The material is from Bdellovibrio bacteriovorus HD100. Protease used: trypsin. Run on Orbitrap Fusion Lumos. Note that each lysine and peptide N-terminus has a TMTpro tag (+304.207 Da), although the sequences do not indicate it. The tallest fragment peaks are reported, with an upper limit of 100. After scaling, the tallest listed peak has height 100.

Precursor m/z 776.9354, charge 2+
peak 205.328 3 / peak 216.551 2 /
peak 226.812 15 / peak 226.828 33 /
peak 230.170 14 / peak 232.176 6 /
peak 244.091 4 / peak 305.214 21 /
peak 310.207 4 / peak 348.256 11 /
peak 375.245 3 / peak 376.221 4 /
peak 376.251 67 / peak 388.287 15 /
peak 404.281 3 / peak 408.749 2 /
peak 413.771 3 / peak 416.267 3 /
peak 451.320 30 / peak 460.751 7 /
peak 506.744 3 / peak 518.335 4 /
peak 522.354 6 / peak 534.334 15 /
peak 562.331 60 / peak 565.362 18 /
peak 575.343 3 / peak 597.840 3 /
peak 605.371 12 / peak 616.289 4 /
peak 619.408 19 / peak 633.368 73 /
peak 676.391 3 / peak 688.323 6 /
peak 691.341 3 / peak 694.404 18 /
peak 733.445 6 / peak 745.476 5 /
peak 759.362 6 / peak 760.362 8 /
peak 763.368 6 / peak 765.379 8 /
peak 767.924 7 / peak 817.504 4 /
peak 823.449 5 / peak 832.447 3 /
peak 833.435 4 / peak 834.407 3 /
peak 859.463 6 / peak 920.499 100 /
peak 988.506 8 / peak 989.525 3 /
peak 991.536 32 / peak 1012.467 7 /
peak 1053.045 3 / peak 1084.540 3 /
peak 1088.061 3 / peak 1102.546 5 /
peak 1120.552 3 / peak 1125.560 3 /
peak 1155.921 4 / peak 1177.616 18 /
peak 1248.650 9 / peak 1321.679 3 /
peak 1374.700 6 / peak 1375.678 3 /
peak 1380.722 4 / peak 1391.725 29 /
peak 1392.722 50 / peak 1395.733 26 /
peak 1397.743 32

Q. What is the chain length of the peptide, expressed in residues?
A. Residues: 8.

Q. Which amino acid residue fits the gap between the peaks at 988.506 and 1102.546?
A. Taking the difference yields 114.040, in agreement with asparagine (N), residue mass 114.043.

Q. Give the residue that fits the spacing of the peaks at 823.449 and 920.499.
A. The residue matching the gap of 97.050 is proline (P), residue mass 97.053.

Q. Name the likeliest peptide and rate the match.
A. {"AWAPEENK": 0.99}

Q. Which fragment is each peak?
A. 451.320: y1 +K, 565.362: y2 +N, 694.404: y3 +E, 823.449: y4 +E, 920.499: y5 +P, 460.751: y5++, 991.536: y6 +A, 1177.616: y7 +W, 376.251: b1 +A, 562.331: b2 +W, 633.368: b3 +A, 859.463: b5 +PE, 988.506: b6 +E, 1102.546: b7 +N, 676.391: y3-H2O, 1084.540: b7-H2O, 348.256: a1, 534.334: a2, 605.371: a3, 767.924: precursor-H2O++, 244.091: internal EN, 305.214: tag ion

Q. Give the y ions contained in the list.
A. y1, y2, y3, y4, y5, y6 and y7.

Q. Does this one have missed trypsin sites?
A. No missed cleavages.

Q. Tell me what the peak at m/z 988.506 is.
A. m/z 988.506: b6, the first 6 residues (AWAPEE), charge 1+.

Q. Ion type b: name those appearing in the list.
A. b1, b2, b3, b5, b6 and b7.